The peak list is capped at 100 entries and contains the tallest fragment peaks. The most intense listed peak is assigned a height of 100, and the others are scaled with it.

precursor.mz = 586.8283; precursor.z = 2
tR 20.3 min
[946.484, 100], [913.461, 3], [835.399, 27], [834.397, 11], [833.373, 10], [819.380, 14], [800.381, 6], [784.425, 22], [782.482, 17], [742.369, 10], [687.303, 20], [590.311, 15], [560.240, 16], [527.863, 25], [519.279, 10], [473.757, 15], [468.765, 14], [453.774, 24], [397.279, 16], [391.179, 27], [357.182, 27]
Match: IILGADAKDEK
Probability: 99%
PTMs: none
Theoretical neutral mass: 1171.6449 Da
Precursor mass error: -2.4 ppm
Share of listed intensity explained: 43%
Bonds covered: 5 of 10
Source protein: 1-(5-phosphoribosyl)-5-[(5-phosphoribosylamino)methylideneamino] imidazole-4-carboxamide isomerase (hisA, A5FFX7)
Taxon: Flavobacterium johnsoniae
Measured neutral mass: 1171.642 Da
Residues whose order the peaks leave open: L3-G4, A5-D6, D9-K11
Peak annotations:
391.179: y3
397.279: b4
519.279: y4
590.311: y5
782.482: b8
946.484: y9

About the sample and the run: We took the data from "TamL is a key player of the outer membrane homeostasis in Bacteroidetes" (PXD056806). In terms of species, the sample is from Flavobacterium johnsoniae. Conditions of this sample: medium: CYE medium. For digestion, trypsin was used. Spectra were acquired on timsTOF Pro.